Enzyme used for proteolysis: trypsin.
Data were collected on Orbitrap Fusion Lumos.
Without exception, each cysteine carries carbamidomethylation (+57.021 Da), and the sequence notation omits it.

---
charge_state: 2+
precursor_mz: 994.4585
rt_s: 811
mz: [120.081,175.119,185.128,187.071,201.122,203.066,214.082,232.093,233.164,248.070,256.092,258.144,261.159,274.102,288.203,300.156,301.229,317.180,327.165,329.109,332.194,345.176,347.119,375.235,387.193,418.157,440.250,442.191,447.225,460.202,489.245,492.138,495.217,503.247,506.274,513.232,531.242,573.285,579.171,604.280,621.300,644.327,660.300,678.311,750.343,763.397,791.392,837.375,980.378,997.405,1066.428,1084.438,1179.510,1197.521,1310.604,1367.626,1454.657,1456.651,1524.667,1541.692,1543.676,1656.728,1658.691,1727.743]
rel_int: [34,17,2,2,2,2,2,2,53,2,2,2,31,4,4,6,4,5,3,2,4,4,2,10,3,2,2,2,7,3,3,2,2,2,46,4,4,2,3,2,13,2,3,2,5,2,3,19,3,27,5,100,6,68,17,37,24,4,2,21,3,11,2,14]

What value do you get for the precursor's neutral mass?
1986.902 Da; that is (m/z − 1.00728) times 2.

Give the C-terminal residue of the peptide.
Arginine (R)

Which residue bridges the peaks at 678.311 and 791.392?
A gap of 113.081 fits leucine or isoleucine (L/I), residue mass 113.084.

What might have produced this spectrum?
1. FLADSSGLLSCSEDMSIR: 0.99

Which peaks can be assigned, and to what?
[(175.119, "y1+"), (288.203, "y2+"), (375.235, "y3+"), (506.274, "y4+"), (750.343, "y6+"), (837.375, "y7+"), (997.405, "y8+"), (1084.438, "y9+"), (1197.521, "y10+"), (1310.604, "y11+"), (1454.657, "y13+"), (1541.692, "y14+"), (1656.728, "y15+"), (1727.743, "y16+"), (261.159, "b2+"), (332.194, "b3+"), (447.225, "b4+"), (678.311, "b7+"), (791.392, "b8+"), (489.245, "y4-NH3+"), (604.280, "y5-NH3+"), (980.378, "y8-NH3+"), (1066.428, "y9-H2O+"), (1179.510, "y10-H2O+"), (1524.667, "y14-NH3+"), (660.300, "b7-H2O+"), (233.164, "a2+"), (763.397, "a8+"), (185.128, "LA internal"), (187.071, "AD internal"), (201.122, "LS internal"), (203.066, "DS internal"), (214.082, "SSG-H2O internal"), (232.093, "SSG internal"), (248.070, "SC internal"), (256.092, "ADS-H2O internal"), (258.144, "SGL internal"), (274.102, "ADS internal"), (300.156, "LAD internal"), (345.176, "SSGL internal"), (347.119, "DSSG internal"), (492.138, "CSED internal"), (120.081, "imm. F")]